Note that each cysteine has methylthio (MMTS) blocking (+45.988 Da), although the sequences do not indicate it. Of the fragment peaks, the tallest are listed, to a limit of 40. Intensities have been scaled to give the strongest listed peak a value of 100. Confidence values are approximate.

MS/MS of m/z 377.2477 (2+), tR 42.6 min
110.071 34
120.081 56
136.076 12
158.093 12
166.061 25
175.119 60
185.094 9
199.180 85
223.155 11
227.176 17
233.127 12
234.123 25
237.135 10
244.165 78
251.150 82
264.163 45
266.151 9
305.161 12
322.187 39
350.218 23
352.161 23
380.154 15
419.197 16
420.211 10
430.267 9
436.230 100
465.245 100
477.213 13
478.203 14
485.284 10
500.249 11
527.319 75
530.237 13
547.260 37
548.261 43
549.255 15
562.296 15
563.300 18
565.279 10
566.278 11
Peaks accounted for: y2 +PK at 244.165, y4 +SV at 430.267, y5 +P at 527.319, y5 2+ at 264.163, b2 +IL at 227.176, a2 at 199.180
Candidate sequences:
1. ILPSVPK [0.80]
Observed mass: 752.481 Da
Looks chimeric with: LHVDPENFR, charge 3, m/z 376.19; its peaks: y1 at 175.119, b2 at 251.150, y2 at 322.187, b3 at 350.218, y3 at 436.230, b4 at 465.245, b5 at 562.296

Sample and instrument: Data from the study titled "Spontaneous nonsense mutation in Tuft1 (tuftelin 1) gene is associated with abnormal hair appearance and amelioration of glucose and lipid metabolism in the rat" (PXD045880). The material is from Rattus norvegicus. Proteins were cut into peptides with trypsin. The spectra come from Orbitrap Exploris 480, and fragmentation was by HCD.